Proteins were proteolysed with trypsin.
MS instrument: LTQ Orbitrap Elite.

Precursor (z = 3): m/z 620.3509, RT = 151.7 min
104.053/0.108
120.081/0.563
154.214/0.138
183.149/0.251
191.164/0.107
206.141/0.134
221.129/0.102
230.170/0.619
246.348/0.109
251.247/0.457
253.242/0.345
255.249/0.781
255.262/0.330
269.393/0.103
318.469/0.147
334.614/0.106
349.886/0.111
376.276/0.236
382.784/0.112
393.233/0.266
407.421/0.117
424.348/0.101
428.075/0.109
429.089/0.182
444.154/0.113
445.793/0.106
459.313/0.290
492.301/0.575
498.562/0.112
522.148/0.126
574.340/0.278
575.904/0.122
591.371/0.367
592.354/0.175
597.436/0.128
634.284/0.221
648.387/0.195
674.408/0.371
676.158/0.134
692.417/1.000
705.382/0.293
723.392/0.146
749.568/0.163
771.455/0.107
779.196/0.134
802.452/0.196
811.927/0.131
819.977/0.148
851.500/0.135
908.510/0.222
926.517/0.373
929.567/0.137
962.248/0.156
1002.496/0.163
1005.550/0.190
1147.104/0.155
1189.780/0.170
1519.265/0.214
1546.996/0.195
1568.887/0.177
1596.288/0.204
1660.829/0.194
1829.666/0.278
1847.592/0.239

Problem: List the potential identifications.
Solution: [+229.1629]-YVVTFSPLMDTK[+229.1629], probability 99%

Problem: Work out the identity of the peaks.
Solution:
104.053  Imm-M
120.081  Imm-F
230.170  tag ion
376.276  y1
393.233  b1
459.313  y2-H2O
492.301  b2
574.340  y3-H2O
591.371  b3
592.354  y3
674.408  b4-H2O
692.417  b4
705.382  y4-H2O
723.392  y4
908.510  b6-H2O
926.517  b6
1005.550  b7-H2O

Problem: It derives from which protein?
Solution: Eukaryotic translation initiation factor 3 subunit B (EIF3B, A0A3Q2FXZ0), residues 254 to 265.

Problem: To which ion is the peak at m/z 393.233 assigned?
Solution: That peak, m/z 393.233, is b1: the first residue (Y), charge 1+.

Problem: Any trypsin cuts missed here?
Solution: None were missed.

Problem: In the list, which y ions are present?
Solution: y1, y3 and y4.